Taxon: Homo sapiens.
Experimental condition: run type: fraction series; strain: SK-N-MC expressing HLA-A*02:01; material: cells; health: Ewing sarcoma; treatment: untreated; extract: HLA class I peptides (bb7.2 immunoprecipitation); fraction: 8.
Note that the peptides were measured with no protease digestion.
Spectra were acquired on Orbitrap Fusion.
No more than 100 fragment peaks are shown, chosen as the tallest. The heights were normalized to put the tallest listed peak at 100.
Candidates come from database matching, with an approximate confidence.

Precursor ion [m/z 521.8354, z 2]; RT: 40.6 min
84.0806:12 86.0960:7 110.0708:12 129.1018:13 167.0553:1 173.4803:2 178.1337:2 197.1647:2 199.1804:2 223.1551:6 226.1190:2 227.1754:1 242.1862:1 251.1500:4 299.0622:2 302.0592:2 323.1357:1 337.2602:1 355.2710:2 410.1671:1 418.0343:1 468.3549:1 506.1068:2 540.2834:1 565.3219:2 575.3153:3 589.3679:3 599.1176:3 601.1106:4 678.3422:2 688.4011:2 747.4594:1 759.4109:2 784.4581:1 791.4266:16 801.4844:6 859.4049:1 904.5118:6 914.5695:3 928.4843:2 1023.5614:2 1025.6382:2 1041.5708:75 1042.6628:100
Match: KLIISNNKL [fairly confident, 90%]
Mods: none | Molecular formula: C47H87N13O13 | Calculated mass: 1041.6546 Da | Intensity explained: 44% | Bond coverage: 4 of 8 | Protein match: Leucine-rich repeat-containing protein 40 (LRRC40, Q9H9A6) | Position in protein: 86-94 | Precursor neutral mass: 1041.656 Da | Order not shown by the fragments: S5-L9
Matched peaks: imm K-NH3 at 84.0806 | imm L/I at 86.0960 | b2 at 242.1862 | b3-H2O at 337.2602 | b3 at 355.2710 | b4 at 468.3549 | y5 at 575.3153 | y6 at 688.4011 | y7-NH3 at 784.4581 | y7 at 801.4844 | y8 at 914.5695 | precursor at 1042.6628